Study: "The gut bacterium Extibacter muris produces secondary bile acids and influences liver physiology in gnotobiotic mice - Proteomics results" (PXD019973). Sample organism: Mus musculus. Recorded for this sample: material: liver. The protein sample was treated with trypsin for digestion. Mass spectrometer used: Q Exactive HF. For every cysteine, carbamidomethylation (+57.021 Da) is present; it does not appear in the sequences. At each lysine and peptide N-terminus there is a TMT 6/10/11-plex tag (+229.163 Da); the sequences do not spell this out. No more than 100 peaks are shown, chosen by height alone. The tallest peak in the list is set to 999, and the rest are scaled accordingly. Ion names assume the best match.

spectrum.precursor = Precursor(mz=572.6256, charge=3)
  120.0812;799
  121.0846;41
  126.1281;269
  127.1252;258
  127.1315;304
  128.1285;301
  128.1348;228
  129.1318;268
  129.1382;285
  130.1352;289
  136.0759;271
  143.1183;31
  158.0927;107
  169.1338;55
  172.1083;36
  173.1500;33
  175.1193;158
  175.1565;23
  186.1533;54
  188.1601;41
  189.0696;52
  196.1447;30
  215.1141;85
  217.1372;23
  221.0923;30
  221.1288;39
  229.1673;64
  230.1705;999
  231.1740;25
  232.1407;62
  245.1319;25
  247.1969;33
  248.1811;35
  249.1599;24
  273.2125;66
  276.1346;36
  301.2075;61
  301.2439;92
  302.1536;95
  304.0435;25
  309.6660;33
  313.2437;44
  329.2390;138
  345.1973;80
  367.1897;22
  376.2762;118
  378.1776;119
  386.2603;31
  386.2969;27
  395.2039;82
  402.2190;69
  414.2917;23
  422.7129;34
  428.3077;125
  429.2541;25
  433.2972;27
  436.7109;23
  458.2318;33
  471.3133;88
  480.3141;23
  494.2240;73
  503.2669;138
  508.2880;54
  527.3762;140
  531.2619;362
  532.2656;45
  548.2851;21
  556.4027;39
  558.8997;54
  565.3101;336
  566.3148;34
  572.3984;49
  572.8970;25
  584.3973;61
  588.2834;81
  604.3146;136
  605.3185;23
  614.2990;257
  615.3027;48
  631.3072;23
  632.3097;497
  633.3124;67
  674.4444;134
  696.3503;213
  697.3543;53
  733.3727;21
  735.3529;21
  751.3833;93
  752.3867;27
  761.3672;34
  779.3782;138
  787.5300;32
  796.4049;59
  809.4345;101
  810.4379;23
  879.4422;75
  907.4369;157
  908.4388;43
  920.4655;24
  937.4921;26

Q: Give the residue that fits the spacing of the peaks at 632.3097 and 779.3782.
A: Between the peaks lies a gap of 147.0685, matching phenylalanine (F), for which the residue mass is 147.0684.

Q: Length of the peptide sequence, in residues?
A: Its length is 13 residues.

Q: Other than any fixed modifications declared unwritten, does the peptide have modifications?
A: Modifications to report: none.

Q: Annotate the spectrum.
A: 175.1193 y1, 232.1407 y2, 395.2039 y3, 508.2880 y4, 565.3101 y5, 696.3503 y6, 809.4345 y7, 937.4921 y8, 345.1973 b1, 402.2190 b2, 531.2619 b3, 632.3097 b4, 779.3782 b5, 907.4369 b6, 158.0927 y1-NH3, 215.1141 y2-NH3, 378.1776 y3-NH3, 548.2851 y5-NH3, 920.4655 y8-NH3, 614.2990 b4-H2O, 761.3672 b5-H2O, 503.2669 a3, 604.3146 a4, 751.3833 a5, 879.4422 a6, 189.0696 int. MG, 217.1372 int. LM-CO, 221.0923 int. YG, 245.1319 int. LM, 276.1346 int. FQ, 302.1536 int. LMG, 120.0812 F immonium, 136.0759 Y immonium, 230.1705 cleaved tag, 126.1281 reporter, 127.1252 reporter, 127.1315 reporter, 128.1285 reporter, 128.1348 reporter, 129.1318 reporter, 129.1382 reporter, 130.1352 reporter, 121.0846 F immonium M+1, 231.1740 cleaved tag M+1, 532.2656 b3 M+1, 566.3148 y5 M+1, 605.3185 a4 M+1, 615.3027 b4-H2O M+1, 633.3124 b4 M+1, 697.3543 y6 M+1, 752.3867 a5 M+1, 810.4379 y7 M+1, 908.4388 b6 M+1

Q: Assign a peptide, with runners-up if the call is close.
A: {"DGETFQLMGLYGR": 0.99}

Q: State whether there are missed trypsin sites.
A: Zero.

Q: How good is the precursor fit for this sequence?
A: theoretical_mz=572.6257; error=-0.1 ppm.

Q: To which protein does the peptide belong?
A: Major urinary protein 11 (Mup11, P04938), residues 129 to 141 (shared; other genes: 17).

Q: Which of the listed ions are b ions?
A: b1, b2, b3, b4, b5 and b6.